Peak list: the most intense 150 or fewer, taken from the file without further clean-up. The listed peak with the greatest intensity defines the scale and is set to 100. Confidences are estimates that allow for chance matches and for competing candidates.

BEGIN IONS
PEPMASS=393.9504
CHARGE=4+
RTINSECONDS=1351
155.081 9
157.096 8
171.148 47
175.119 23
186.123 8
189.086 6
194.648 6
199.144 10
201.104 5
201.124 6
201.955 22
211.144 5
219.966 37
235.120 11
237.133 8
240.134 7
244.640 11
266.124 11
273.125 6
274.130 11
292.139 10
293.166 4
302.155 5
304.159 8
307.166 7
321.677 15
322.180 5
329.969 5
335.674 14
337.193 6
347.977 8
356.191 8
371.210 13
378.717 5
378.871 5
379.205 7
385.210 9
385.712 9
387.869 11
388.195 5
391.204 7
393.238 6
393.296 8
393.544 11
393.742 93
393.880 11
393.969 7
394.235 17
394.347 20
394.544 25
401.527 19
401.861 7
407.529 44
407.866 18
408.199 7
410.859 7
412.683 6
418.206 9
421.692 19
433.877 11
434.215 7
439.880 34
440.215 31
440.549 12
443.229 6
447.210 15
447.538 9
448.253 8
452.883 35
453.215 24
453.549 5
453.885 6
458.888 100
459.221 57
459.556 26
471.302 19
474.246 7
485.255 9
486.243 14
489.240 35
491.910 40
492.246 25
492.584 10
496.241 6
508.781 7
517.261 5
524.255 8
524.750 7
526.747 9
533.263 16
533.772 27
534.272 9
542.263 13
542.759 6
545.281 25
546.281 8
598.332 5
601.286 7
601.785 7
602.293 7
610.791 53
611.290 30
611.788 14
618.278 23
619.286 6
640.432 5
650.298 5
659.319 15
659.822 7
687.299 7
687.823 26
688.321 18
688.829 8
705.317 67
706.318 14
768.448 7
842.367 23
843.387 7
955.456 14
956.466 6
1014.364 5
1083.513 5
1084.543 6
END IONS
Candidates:
- VVGPHQLHSEANER - 0.99
PTMs: none | Formula: C66H105N23O22 | Mass error: -5.1 ppm | Bonds covered: 13 of 13 | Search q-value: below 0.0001 | Observed mass: 1571.772 Da | Residues the ladder does not order: none
Fragment matches:
175.12 → y1
304.16 → y2
418.21 → y3
489.24 → y4
618.28 → y5
705.32 → y6
842.37 → y7
421.69 → y7++
955.46 → y8
1083.51 → y9
542.26 → y9++
610.79 → y10++
407.53 → y10+++
659.32 → y11++
439.88 → y11+++
687.82 → y12++
458.89 → y12+++
491.91 → y13+++
199.14 → b2
1084.54 → b10
687.30 → y6-H2O
412.68 → y7-H2O++
533.26 → y9-H2O++
601.79 → y10-H2O++
533.77 → b10-H2O++
171.15 → a2
155.08 → GP internal
157.10 → VG internal
235.12 → PH internal
266.12 → HQ internal
292.14 → GPH internal
379.21 → HQL internal
407.87 → y10+++ isotope
408.20 → y10+++ 2nd isotope
440.22 → y11+++ isotope
440.55 → y11+++ 2nd isotope
459.22 → y12+++ isotope
459.56 → y12+++ 2nd isotope
492.25 → y13+++ isotope
492.58 → y13+++ 2nd isotope
534.27 → b10-H2O++ isotope
542.76 → y9++ isotope
611.29 → y10++ isotope
611.79 → y10++ 2nd isotope
619.29 → y5 isotope
659.82 → y11++ isotope
688.32 → y12++ isotope
688.83 → y12++ 2nd isotope
706.32 → y6 isotope
956.47 → y8 isotope

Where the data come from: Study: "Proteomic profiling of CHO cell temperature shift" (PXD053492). Species of origin: Cricetulus griseus. Recorded for this sample: strain: CHO-K1 (monoclonal antibody producing); material: cells; medium: SFM-II; treatment: 37 °C (no shift). Proteolysis: trypsin. These are HCD spectra acquired on Orbitrap Eclipse.